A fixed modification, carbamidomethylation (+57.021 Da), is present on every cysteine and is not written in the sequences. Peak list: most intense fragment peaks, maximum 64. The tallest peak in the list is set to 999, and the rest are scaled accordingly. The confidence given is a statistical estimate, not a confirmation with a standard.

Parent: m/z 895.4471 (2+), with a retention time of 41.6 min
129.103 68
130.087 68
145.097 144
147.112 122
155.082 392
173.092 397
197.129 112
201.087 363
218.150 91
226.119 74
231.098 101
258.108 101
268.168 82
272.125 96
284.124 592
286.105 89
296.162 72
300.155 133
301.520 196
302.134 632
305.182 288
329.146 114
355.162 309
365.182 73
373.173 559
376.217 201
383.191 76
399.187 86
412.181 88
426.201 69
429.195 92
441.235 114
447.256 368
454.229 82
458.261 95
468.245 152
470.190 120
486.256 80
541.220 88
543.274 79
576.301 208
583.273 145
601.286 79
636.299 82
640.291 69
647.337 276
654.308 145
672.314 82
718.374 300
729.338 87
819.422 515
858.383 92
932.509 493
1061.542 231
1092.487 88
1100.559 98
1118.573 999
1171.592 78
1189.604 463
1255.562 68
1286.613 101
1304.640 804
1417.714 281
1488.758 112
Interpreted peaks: 147.112 y1+ +K | 218.150 y2+ +A | 305.182 y3+ +S | 376.217 y4+ +A | 447.256 y5+ +A | 576.301 y6+ +E | 647.337 y7+ +A | 718.374 y8+ +A | 819.422 y9+ +T | 932.509 y10+ +L | 1061.542 y11+ +E | 1118.573 y12+ +G | 1189.604 y13+ +A | 1304.640 y14+ +D | 1417.714 y15+ +L | 1488.758 y16+ +A | 173.092 b2+ +AT | 302.134 b3+ +E | 373.173 b4+ +A | 486.256 b5+ +L | 601.286 b6+ +D | 672.314 b7+ +A | 729.338 b8+ +G | 858.383 b9+ +E | 129.103 y1-H2O+ | 130.087 y1-NH3+ | 1100.559 y12-H2O+ | 1171.592 y13-H2O+ | 1286.613 y14-H2O+ | 155.082 b2-H2O+ | 284.124 b3-H2O+ | 355.162 b4-H2O+ | 468.245 b5-H2O+ | 583.273 b6-H2O+ | 654.308 b7-H2O+ | 145.097 a2+ | 458.261 a5+ | 201.087 internal EA | 231.098 internal TE | 258.108 internal AGE | 272.125 internal AAE | 300.155 internal ALD
Peptide: ATEALDAGELTAAEAASAK
P(correct): 99%
Mods: none
Monoisotopic mass: 1788.8741 Da
Share of listed intensity explained: 84%
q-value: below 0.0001
Neutral mass: 1788.880 Da
Order not fixed by the main ion series: A1-T2

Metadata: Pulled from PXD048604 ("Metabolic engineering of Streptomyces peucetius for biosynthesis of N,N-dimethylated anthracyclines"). The sample is from Streptomyces peucetius subsp. caesius. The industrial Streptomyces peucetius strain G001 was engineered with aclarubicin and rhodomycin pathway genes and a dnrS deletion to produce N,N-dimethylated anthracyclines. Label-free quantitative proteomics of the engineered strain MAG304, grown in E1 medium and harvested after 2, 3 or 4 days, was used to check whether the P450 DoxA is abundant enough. The protein sample was treated with trypsin for digestion. Instrument: Q Exactive HF (fragmentation by HCD).